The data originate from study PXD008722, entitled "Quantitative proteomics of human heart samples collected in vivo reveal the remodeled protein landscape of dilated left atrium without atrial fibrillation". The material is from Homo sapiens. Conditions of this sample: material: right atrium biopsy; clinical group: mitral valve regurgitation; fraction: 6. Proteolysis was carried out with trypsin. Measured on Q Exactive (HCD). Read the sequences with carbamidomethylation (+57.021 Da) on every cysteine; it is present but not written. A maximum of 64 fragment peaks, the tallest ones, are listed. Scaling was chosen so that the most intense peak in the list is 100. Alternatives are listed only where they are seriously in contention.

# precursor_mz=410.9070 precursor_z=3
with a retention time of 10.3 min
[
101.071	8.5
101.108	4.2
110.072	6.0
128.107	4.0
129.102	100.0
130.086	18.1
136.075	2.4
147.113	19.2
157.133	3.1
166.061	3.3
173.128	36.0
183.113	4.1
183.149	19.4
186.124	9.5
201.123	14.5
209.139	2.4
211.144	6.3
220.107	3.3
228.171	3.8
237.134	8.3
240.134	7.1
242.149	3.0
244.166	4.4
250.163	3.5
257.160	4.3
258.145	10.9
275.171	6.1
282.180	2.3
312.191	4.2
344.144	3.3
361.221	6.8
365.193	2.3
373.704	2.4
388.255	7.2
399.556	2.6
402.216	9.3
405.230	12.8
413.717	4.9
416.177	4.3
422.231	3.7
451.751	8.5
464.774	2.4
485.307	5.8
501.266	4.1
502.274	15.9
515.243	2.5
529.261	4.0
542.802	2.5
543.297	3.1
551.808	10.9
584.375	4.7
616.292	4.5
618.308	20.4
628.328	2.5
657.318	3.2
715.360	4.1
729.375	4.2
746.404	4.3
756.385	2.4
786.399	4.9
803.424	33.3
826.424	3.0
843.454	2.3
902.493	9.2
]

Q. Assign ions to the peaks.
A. 147.113 = y1 +K, 275.171 = y2 +Q, 388.255 = y3 +I, 618.308 = y5 +DD, 746.404 = y6 +K, 373.704 = y6++, 803.424 = y7 +G, 402.216 = y7++, 902.493 = y8 +V, 451.751 = y8++, 502.274 = y9++ +T, 551.808 = y10++ +V, 228.171 = b2 +KV, 485.307 = b5 +TVG, 843.454 = b8 +KDD, 422.231 = b8++, 542.802 = b10++ +IQ, 129.102 = y1-H2O, 130.086 = y1-NH3, 257.160 = y2-H2O, 258.145 = y2-NH3, 729.375 = y6-NH3, 365.193 = y6-NH3++, 786.399 = y7-NH3, 543.297 = y10-NH3++, 211.144 = b2-NH3, 312.191 = b3-NH3, 826.424 = b8-NH3, 413.717 = b8-NH3++, 101.108 = a1, 405.230 = precursor-NH3+++, 173.128 = internal-VT-CO, 183.113 = internal-VT-H2O, 186.124 = internal-GK, 201.123 = internal-VT, 242.149 = internal-IQ, 344.144 = internal-DDI, 416.177 = internal-GKDD, 101.071 = immonium Q

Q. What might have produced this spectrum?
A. KVTVGKDDIQK
Confidence in the match: high, 99%

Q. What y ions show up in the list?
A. y1, y2, y3, y5, y6, y7, y8, y9 and y10.

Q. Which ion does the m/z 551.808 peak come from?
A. m/z 551.808 is due to y10++, that is, the last 10 residues (VTVGKDDIQK), charge 2+.